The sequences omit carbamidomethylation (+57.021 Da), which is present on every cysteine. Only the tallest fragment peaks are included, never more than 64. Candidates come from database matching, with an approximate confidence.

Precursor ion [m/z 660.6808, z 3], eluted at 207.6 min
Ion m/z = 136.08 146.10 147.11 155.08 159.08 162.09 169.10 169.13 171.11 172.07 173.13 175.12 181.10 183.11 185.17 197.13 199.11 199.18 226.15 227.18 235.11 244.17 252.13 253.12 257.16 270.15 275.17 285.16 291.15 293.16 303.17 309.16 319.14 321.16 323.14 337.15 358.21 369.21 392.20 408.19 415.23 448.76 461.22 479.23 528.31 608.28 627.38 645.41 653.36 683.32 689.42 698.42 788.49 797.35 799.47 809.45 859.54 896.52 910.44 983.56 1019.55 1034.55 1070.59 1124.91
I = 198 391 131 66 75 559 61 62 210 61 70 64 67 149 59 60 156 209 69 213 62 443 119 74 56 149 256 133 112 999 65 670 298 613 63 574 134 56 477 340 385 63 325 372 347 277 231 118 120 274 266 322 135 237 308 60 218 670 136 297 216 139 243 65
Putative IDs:
- (+26)-FFASFGNLSSPTAVLGNPK - 90%
PTMs: an acetaldehyde adduct on the N-terminus | Calculated monoisotopic mass: 1979.0153 Da | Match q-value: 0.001
Fragment matches: 146.10 (a1), 147.11 (y1), 159.08 (int(AS)), 171.11 (int(AV)), 172.07 (int(GN)), 181.10 (int(PT-H2O)), 199.11 (int(PT)), 226.15 (y2-H2O), 235.11 (int(SF)), 244.17 (y2), 252.13 (int(PTA-H2O)), 270.15 (int(PTA)), 285.16 (int(GNL)), 293.16 (a2), 321.16 (b2), 358.21 (y3), 369.21 (int(PTAV)), 392.20 (b3), 415.23 (y4), 448.76 (y9 2+), 461.22 (b4-H2O), 479.23 (b4), 528.31 (y5), 608.28 (b5-H2O), 627.38 (y6), 683.32 (b6), 698.42 (y7), 797.35 (b7), 799.47 (y8), 896.52 (y9), 910.44 (b8), 983.56 (y10), 1070.59 (y11)

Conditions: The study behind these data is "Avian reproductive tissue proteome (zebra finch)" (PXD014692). In terms of species, the sample is from Taeniopygia guttata. Gonads dounced in RIPA buffer, 150 µg protein run on NuPAGE gel, 4 molecular-weight fractions per sample, in-gel trypsin digestion, StageTip desalting; EASY-nLC 1200 C18 215-min gradient, Q Exactive HF Top20 DDA, MaxQuant LFQ. The sample: run type: fraction series; extract: RIPA buffer protein extract, SDS-PAGE in-gel tryptic digest. Proteins were subjected to digestion with trypsin. Precursors were fragmented using HCD.